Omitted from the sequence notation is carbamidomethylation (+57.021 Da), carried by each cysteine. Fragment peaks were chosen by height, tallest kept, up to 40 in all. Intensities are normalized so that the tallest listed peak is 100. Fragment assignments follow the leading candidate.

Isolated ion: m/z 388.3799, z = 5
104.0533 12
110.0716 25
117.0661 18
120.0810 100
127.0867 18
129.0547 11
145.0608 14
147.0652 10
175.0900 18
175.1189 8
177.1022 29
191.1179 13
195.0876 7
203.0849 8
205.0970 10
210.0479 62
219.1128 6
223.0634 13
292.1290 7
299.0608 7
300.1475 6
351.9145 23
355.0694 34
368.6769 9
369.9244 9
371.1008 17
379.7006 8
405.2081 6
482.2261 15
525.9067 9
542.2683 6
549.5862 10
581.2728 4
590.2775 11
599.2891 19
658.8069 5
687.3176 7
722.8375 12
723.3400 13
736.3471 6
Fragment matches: y1 = 175.1189, y3 = 405.2081, y4 = 542.2683, y5 = 599.2891, y5(2+) = 300.1475, y6 = 736.3471, y6(2+) = 368.6769, y10(2+) = 590.2775, y11(2+) = 658.8069, y12(2+) = 687.3176, y13(2+) = 722.8375, y13(3+) = 482.2261, y14(3+) = 525.9067, y15(3+) = 549.5862, b2 = 145.0608, b3 = 292.1290, y5-18 = 581.2728, a2 = 117.0661, AM-28 internal = 175.0900, GF-28 internal = 177.1022, FA-28 internal = 191.1179, GH internal = 195.0876, AM internal = 203.0849, GF internal = 205.0970, FA internal = 219.1128, imm. M = 104.0533, imm. H = 110.0716, imm. F = 120.0810, y13(2+) 13C = 723.3400
Proposed sequence: SGFAMAGHENLSHGHTER
Confidence: 0.99
Molecular formula: C80H120N28O27S
Precursor error: +1.7 ppm
Intensity explained: 66%
Protein's organism: Homo sapiens

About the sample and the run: In terms of species, the sample is from Homo sapiens. The sample was digested using trypsin. MS2 fragmentation method: HCD.